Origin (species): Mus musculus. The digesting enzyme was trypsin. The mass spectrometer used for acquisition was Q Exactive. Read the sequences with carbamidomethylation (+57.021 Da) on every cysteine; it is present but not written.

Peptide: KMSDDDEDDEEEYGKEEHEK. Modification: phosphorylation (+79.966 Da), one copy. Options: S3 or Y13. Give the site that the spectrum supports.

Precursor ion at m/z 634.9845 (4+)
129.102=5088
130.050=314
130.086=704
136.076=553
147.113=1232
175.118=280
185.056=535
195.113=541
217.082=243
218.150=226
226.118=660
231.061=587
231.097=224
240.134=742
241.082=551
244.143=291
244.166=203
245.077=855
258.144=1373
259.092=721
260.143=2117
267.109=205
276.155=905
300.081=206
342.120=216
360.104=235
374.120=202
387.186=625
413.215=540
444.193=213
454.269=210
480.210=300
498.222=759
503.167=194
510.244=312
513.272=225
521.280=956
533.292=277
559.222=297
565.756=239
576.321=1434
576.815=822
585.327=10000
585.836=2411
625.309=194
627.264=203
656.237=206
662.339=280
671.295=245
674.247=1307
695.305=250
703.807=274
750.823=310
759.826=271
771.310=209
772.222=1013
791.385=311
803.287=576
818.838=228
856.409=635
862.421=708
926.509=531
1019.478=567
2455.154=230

It is S3, and not Y13, that fits y8++ at 510.244, b6 at 772.222 and y8 at 1019.478. The location is S3: KMS[+79.9663]DDDEDDEEEYGKEEHEK.

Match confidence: near certain, 99%
Interpreted peaks: y1-H2O 129.10, y1-NH3 130.09, immonium Y 136.08, y1 147.11, y2-H2O 258.14, b2 260.14, y2 276.16, internal DDE 360.10, internal DEE 374.12, internal KEE 387.19, y3 413.22, b4-H3PO4 444.19, y8++ 510.24, b5-H3PO4 559.22, y9-H2O++ 565.76, y5 671.30, b6-H3PO4 674.25, y11++ 703.81, b6 772.22, b7-H3PO4 803.29, y13++ 818.84, y7 856.41, y8 1019.48